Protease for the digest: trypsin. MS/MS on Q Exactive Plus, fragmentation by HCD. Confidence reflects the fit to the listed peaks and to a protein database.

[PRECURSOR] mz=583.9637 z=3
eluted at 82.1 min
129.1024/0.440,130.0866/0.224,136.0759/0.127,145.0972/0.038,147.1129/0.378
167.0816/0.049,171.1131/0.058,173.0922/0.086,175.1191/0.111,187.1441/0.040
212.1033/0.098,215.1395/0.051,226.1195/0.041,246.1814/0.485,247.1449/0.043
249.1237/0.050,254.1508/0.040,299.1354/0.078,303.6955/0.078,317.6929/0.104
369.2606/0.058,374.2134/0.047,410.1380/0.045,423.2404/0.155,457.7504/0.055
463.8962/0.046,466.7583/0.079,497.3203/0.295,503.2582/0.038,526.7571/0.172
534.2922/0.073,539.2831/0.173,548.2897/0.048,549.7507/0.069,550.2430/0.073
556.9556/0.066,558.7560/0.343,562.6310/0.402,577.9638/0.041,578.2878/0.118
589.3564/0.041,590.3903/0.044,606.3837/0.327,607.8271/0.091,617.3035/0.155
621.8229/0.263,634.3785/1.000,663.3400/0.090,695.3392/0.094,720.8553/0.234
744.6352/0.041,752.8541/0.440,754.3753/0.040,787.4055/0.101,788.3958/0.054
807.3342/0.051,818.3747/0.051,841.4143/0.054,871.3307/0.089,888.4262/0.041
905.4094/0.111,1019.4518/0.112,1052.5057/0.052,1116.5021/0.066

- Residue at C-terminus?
  Lysine, symbol K.

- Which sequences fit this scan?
  RLVQHPNSYFM(+15.99)DVK
Match confidence: high, 99%

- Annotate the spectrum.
  129.1024 y1-H2O | 130.0866 y1-NH3 | 136.0759 Y immonium | 147.1129 y1 | 212.1033 int. PN | 246.1814 y2 | 299.1354 int. PNS | 317.6929 b5++ | 369.2606 b3 | 410.1380 int. FM(+15.99)D | 423.2404 b7++ | 457.7504 b8-H2O++ | 466.7583 b8++ | 497.3203 b4 | 526.7571 y9-CH4SO++ | 539.2831 b9-H2O++ | 548.2897 b9++ | 549.7507 y9-H2O++ | 550.2430 y9-NH3++ | 558.7560 y9++ | 562.6310 precursor-CH4SO+++ | 577.9638 precursor-H2O+++ | 578.2878 precursor-NH3+++ | 606.3837 a5 | 621.8229 b10++ | 634.3785 b5 | 695.3392 b11++ | 752.8541 b12++ | 754.3753 y6-CH4SO | 818.3747 y6 | 841.4143 y7-CH4SO | 905.4094 y7 | 1019.4518 y8 | 1052.5057 y9-CH4SO | 1116.5021 y9

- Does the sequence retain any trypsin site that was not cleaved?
  1, on the C-terminal side of R1.

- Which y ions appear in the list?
  y1, y2, y6, y7, y8 and y9.